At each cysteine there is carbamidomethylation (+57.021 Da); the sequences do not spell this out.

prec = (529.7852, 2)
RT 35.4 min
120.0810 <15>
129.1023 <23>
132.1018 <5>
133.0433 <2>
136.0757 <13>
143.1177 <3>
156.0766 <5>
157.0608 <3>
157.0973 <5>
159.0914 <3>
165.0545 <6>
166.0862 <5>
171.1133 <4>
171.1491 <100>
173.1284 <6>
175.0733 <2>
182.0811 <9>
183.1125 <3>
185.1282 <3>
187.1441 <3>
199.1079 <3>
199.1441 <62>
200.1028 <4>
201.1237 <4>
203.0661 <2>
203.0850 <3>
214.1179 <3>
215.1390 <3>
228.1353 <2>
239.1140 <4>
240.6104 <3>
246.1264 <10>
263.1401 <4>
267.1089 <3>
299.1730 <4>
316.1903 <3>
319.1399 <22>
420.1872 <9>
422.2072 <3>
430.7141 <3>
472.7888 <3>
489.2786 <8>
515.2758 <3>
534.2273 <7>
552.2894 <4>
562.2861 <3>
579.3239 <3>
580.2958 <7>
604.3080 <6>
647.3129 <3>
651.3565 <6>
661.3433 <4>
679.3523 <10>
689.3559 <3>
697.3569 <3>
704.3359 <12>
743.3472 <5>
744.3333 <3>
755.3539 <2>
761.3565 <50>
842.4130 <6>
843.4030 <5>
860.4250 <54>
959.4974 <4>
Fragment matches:
171.1491  a2+
199.1441  b2+
860.4250  y8+
761.3565  y7+
129.1023  internal-VG-CO
319.1399  y2+
136.0757  imm Y
704.3359  y6+
420.1872  y3+
182.0811  y1+
534.2273  y4+
842.4130  y8-H2O+
843.4030  y8-NH3+
743.3472  y7-H2O+
157.0973  internal-VG
171.1133  internal-GL
239.1140  internal-TH
959.4974  y9+
647.3129  y5+
422.2072  y8-NH3++
744.3333  y7-NH3+
214.1179  internal-VGG
430.7141  y8++
143.1177  internal-GL-CO
228.1353  internal-LN
First choice: VVVGGLNTHY
Estimated confidence: 99%
Mods: none
Monoisotopic mass: 1057.5556 Da
Error: +0.2 ppm
Intensity explained: 71%
Bond coverage: 9 of 9
Neutral mass: 1057.556 Da
Order not shown by the fragments: none

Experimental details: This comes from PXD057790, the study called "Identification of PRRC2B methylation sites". The sample was sourced from Homo sapiens. Recorded for this sample: strain: HEK 293T; extract: chymotrypsin digest. Digestion enzyme: chymotrypsin. Fragmentation by HCD; spectra measured on Q Exactive.